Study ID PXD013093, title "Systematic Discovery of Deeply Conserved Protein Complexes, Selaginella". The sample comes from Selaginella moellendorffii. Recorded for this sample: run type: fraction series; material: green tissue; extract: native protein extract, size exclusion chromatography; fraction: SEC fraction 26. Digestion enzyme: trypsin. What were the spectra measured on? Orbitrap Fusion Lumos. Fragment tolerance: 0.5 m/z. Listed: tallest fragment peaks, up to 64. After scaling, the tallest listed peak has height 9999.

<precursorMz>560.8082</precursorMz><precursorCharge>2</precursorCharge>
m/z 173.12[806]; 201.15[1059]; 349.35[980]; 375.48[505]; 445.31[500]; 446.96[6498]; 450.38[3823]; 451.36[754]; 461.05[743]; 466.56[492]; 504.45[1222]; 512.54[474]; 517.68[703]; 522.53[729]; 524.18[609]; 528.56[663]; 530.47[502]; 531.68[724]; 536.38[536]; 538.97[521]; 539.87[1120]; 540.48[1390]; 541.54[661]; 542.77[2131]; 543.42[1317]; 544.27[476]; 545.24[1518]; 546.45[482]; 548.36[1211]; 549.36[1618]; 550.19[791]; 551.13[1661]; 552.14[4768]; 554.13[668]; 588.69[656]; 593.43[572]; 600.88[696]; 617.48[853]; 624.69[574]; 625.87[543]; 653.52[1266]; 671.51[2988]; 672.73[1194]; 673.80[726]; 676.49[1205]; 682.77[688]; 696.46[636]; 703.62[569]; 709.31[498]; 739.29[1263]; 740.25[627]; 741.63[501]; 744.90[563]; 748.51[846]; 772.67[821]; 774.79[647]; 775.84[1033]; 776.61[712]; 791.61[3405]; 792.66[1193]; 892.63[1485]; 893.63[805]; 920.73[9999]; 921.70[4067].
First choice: SLEDLITTTK
Assignment confidence: confident, 99%
Precursor mass error: -0.4 ppm
Explained intensity: 48%
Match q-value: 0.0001
Peak identities: 173.12 -> a2, 201.15 -> b2, 349.35 -> y3, 445.31 -> b4, 450.38 -> y4, 451.36 -> y4 isotope, 461.05 -> y8^2, 540.48 -> b5-H2O, 541.54 -> b5-H2O isotope, 552.14 -> p-H2O^2, 653.52 -> b6-H2O, 671.51 -> b6, 676.49 -> y6, 772.67 -> b7, 791.61 -> y7, 792.66 -> y7 isotope, 920.73 -> y8, 921.70 -> y8 isotope